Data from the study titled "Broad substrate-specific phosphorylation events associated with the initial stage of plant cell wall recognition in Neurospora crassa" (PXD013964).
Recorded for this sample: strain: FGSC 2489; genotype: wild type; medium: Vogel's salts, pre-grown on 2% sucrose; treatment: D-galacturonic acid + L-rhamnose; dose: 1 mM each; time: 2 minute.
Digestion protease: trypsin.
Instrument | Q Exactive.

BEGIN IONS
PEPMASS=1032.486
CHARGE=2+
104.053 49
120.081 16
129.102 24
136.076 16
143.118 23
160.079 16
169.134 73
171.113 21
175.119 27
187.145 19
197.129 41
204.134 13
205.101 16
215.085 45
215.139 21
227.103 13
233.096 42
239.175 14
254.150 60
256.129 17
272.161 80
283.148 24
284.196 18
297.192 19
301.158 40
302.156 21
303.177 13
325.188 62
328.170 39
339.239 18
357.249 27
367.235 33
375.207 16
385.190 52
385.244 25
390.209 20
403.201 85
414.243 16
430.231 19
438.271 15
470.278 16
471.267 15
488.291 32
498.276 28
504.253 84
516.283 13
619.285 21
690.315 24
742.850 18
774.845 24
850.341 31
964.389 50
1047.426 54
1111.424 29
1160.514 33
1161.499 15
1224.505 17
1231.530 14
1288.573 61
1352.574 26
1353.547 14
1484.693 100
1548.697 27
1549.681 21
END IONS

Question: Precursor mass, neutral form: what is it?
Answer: In daltons, 2062.957, from (m/z − 1.00728) × 2.

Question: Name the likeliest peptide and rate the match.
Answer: MTLGLPVGAIM(+15.99)NC(+57.02)ADNSGAR
Match probability: 99%
Other possibilities: none found

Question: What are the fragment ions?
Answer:
| m/z | ion |
|---|---|
| 175.119 | y1+ |
| 303.177 | y3+ |
| 390.209 | y4+ |
| 504.253 | y5+ |
| 619.285 | y6+ |
| 690.315 | y7+ |
| 850.341 | y8+ |
| 964.389 | y9+ |
| 1111.424 | y10+ |
| 1224.505 | y11+ |
| 1352.574 | y13+ |
| 1548.697 | y15+ |
| 774.845 | y15++ |
| 233.096 | b2+ |
| 403.201 | b4+ |
| 516.283 | b5+ |
| 1047.426 | y10-CH4SO+ |
| 1160.514 | y11-CH4SO+ |
| 1288.573 | y13-CH4SO+ |
| 1484.693 | y15-CH4SO+ |
| 742.850 | y15-CH4SO++ |
| 215.085 | b2-H2O+ |
| 328.170 | b3-H2O+ |
| 385.190 | b4-H2O+ |
| 498.276 | b5-H2O+ |
| 205.101 | a2+ |
| 375.207 | a4+ |
| 488.291 | a5+ |
| 254.150 | int(PVG) |
| 272.161 | int(TLG) |
| 284.196 | int(LGL) |
| 325.188 | int(PVGA) |
| 367.235 | int(GLPV) |
| 385.244 | int(TLGL) |
| 438.271 | int(PVGAI) |
| 104.053 | imm(M) |

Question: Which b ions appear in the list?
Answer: b2, b4 and b5.

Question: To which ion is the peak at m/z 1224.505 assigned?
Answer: The peak at m/z 1224.505 is y11+: the last 11 residues (IMNCADNSGAR), charge 1+.